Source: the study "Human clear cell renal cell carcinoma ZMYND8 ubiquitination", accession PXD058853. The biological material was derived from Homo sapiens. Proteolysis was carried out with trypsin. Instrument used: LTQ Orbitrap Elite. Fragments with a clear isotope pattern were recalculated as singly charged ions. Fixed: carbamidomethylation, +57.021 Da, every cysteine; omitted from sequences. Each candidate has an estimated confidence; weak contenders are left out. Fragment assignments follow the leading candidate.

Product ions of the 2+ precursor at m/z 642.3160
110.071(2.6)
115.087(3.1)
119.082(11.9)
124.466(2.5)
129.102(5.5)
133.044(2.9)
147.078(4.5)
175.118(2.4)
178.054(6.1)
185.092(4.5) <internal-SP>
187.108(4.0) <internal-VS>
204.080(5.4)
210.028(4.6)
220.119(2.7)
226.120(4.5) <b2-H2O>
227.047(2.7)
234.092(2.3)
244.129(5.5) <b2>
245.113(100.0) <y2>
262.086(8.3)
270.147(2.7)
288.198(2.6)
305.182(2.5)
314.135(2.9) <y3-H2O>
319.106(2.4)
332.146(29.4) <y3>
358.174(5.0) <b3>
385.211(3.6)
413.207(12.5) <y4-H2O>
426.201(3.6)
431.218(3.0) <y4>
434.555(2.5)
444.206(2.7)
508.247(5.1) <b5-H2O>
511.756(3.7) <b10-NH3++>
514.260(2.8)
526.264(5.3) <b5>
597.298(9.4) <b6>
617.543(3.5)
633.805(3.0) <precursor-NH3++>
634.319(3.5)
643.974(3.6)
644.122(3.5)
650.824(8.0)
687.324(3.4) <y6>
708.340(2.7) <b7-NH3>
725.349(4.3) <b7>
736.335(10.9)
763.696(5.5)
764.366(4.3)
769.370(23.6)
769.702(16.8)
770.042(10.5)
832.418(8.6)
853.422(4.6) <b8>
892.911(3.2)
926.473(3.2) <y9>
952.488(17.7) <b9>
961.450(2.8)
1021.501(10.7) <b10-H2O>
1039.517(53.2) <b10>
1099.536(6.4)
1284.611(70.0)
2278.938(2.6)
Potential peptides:
  DKNPAAQQVSPE 99%
Modified residues: none
Precursor error: +1.6 ppm
Explained intensity: 51%
Taxon: Homo sapiens
Measured neutral mass: 1282.617 Da
Termini: one end was not made by the enzyme